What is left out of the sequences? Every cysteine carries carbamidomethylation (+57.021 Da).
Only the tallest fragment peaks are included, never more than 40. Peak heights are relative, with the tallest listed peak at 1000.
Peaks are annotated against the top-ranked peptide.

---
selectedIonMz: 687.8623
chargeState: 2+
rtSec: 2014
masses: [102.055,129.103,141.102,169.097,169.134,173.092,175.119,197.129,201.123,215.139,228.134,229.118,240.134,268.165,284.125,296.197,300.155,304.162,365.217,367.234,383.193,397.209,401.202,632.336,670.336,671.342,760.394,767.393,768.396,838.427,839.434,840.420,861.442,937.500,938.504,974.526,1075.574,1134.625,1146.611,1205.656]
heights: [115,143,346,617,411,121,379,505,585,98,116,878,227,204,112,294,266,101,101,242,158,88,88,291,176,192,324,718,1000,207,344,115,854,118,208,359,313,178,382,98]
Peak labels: y(1) at 175.119; y(2) at 304.162; y(5) at 632.336; y(6) at 760.394; y(7) at 861.442; y(8) at 974.526; y(9) at 1075.574; y(10) at 1146.611; b(2) at 229.118; b(3) at 300.155; b(4) at 401.202; b(4)-H2O at 383.193; a(2) at 201.123; internal AT at 173.092; internal TL-H2O at 197.129; internal TL at 215.139; immonium E at 102.055
Proposed peptide: VEATLTQSQLER - 0.99
Modifications: none
Mass error: -3.6 ppm
Explained intensity: 48%
Bond coverage: 8 of 11
Protein's organism: Myxococcus xanthus
Precursor neutral mass: 1373.710 Da

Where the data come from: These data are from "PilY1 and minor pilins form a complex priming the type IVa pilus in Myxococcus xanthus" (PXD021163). Sample origin: Myxococcus xanthus DK 1622. Recorded for this sample: strain: DK1622 derivative. Enzymatic digestion was performed using trypsin. The data come from Q Exactive.